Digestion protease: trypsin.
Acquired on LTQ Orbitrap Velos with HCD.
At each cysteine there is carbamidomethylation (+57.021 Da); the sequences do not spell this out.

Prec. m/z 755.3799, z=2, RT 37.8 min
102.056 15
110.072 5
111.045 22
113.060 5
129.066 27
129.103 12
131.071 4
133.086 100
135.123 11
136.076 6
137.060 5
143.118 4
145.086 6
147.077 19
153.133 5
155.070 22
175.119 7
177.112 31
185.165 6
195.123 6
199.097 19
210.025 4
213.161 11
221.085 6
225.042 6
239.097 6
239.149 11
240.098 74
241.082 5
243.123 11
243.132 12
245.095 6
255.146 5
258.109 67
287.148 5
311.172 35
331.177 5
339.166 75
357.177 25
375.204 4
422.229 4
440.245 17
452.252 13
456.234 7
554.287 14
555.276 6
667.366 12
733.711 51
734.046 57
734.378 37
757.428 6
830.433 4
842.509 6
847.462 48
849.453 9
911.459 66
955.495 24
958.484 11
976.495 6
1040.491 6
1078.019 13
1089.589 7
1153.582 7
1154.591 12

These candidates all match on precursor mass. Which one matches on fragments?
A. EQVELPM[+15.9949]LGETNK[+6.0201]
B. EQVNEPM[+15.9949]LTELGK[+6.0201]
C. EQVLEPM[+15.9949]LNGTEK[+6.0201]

C = EQVLEPM[+15.9949]LNGTEK[+6.0201]. Matches (b and y ions) = 8 for A, 4 for B and 10 for C.

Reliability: secure, 99%
Fragment matches:
- 102.056: a1
- 135.123: y1-H2O
- 153.133: y1
- 240.098: b2-H2O
- 241.082: b2-NH3
- 258.109: b2
- 339.166: b3-H2O
- 357.177: b3
- 422.229: y4-H2O
- 440.245: y4
- 452.252: b4-H2O
- 456.234: y8++
- 554.287: y5
- 667.366: y6
- 847.462: y8-CH4SO
- 911.459: y8
- 1040.491: y9
- 1089.589: y10-CH4SO
- 1153.582: y10